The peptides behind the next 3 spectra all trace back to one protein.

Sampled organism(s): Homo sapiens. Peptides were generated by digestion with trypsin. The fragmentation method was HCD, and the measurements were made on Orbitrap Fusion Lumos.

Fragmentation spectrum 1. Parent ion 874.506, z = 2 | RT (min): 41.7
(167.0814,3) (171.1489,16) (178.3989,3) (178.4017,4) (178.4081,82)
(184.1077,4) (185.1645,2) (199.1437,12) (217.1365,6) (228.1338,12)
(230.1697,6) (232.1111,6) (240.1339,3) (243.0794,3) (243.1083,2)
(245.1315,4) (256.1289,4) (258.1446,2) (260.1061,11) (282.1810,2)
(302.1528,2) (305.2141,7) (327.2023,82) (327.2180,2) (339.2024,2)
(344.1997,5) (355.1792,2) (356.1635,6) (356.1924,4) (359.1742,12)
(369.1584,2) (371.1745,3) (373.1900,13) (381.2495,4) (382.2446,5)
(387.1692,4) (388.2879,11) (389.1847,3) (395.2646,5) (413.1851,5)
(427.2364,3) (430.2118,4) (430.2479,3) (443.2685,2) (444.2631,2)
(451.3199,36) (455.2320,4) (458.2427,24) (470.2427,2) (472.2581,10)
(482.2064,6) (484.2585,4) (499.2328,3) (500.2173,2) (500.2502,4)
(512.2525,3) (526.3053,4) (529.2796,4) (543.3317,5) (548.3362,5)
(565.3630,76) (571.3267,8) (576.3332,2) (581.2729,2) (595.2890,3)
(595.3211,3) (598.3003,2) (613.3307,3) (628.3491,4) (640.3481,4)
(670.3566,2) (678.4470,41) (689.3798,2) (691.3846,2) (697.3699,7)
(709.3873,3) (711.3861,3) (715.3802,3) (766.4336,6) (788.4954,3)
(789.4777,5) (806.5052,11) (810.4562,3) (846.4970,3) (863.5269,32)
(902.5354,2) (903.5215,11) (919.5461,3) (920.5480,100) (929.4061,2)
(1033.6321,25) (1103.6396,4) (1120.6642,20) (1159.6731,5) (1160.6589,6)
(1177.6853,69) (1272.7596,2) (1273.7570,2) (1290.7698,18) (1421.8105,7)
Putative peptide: VVQMLGSLGGQINK(+304.21)
Certainty: almost certain
Matched peaks: a2 at 171.15; b2 at 199.14; int(ML-CO) at 217.14; int(VQ) at 228.13; int(QM-CO) at 232.11; int(LGS-H2O) at 240.13; int(GGQ) at 243.11; int(ML) at 245.13; int(LGS) at 258.14; int(QM) at 260.11; int(MLG) at 302.15; whole tag at 305.21; b3 at 327.20; int(QIN) at 356.19; int(VQM) at 359.17; int(QML) at 373.19; int(MLGS) at 389.18; int(QMLG) at 430.21; a4 at 430.25; y1 at 451.32; b4 at 458.24; int(VQML) at 472.26; a5 at 543.33; y2-NH3 at 548.34; y2 at 565.36; b5 at 571.33; b6 at 628.35; y3 at 678.45; b7-H2O at 697.37; b7 at 715.38; y12-H2O^2 at 766.43; y4-H2O at 788.50; y4-NH3 at 789.48; y4 at 806.51; b8-H2O at 810.46; y5-NH3 at 846.50; y5 at 863.53; y6-NH3 at 903.52; y6 at 920.55; y7 at 1033.63; y8-NH3 at 1103.64; y8 at 1120.66; y9-H2O at 1159.67; y9-NH3 at 1160.66; y9 at 1177.69; y10-H2O at 1272.76; y10-H2O M+1 at 1273.76; y10 at 1290.77; y11 at 1421.81

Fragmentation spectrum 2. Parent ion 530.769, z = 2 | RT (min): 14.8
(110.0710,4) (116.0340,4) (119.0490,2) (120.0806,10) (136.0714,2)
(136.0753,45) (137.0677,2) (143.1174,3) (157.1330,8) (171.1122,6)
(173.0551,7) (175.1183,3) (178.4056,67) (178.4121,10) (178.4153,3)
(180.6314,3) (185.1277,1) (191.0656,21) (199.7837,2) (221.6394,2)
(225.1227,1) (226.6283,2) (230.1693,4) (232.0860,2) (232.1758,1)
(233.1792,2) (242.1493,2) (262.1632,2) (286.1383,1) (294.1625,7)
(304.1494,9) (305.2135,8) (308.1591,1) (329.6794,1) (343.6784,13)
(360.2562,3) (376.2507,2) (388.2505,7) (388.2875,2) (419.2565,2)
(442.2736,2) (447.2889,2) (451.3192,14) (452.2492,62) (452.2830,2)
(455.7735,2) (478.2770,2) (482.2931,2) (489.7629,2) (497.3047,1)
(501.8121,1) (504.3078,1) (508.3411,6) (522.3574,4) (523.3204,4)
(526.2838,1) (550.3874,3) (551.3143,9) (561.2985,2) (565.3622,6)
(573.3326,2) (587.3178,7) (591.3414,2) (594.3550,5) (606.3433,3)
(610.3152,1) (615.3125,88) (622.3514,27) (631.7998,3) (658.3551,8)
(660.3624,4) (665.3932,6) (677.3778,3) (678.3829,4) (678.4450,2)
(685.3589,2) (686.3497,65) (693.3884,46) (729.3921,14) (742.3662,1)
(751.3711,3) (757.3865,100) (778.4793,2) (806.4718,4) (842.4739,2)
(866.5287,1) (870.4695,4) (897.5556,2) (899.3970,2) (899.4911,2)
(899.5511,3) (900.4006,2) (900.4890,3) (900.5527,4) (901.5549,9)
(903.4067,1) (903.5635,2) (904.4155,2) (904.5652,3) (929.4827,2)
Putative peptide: (+304.21)-M(+15.99)YAALGD
Certainty: highly likely
Matched peaks: y1-H2O at 116.03; imm Y at 136.08; int(LG-CO) at 143.12; int(AL-CO) at 157.13; int(LG) at 171.11; y2-H2O at 173.06; int(AL) at 185.13; y2 at 191.07; int(ALG) at 242.15; y3-H2O at 286.14; y3 at 304.15; whole tag at 305.21; b1 at 452.25; b2-CH4SO at 551.31; a2 at 587.32; b2 at 615.31; b3-CH4SO at 622.35; a3 at 658.36; b3 at 686.35; b4-CH4SO at 693.39; a4 at 729.39; b4 at 757.39; b5-CH4SO at 806.47; a5 at 842.47; b5 at 870.47

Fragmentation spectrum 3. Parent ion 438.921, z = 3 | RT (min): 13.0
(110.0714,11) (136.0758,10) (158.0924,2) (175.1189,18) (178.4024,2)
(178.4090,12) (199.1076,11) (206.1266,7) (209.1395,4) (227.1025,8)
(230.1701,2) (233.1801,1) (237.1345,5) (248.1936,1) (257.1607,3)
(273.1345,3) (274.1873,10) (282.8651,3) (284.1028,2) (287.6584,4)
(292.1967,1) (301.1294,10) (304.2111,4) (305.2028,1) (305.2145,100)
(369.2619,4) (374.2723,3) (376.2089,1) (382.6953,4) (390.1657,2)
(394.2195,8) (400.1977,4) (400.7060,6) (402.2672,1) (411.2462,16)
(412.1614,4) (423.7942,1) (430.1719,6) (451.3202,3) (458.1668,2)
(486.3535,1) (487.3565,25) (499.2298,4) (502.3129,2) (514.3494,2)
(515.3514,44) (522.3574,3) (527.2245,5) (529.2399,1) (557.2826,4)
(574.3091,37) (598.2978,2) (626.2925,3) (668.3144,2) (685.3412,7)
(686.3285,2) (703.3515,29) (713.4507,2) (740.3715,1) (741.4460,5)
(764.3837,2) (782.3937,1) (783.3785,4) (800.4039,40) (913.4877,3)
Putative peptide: (+304.21)-PLPEYHVR
Certainty: almost certain
Matched peaks: imm H at 110.07; imm Y at 136.08; y1-NH3 at 158.09; y1 at 175.12; int(PE-CO) at 199.11; y3^2 at 206.13; int(HV-CO) at 209.14; int(PE) at 227.10; int(HV) at 237.13; y2-NH3 at 257.16; int(YH-CO) at 273.13; y2 at 274.19; y4^2 at 287.66; int(YH) at 301.13; whole tag at 305.21; a1 at 374.27; int(PEY) at 390.17; y3-NH3 at 394.22; int(YHV) at 400.20; y6^2 at 400.71; b1 at 402.27; y3 at 411.25; int(EYH-H2O) at 412.16; int(EYH) at 430.17; a2 at 487.36; b2 at 515.35; int(PEYH) at 527.22; int(EYHV) at 529.24; y4-NH3 at 557.28; y4 at 574.31; int(PEYHV) at 626.29; y5-H2O at 685.34; y5-NH3 at 686.33; y5 at 703.35; a4 at 713.45; b4 at 741.45; y6-H2O at 782.39; y6-NH3 at 783.38; y6 at 800.40; y7 at 913.49

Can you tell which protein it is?
DNA-dependent protein kinase catalytic subunit (PRKDC, P78527).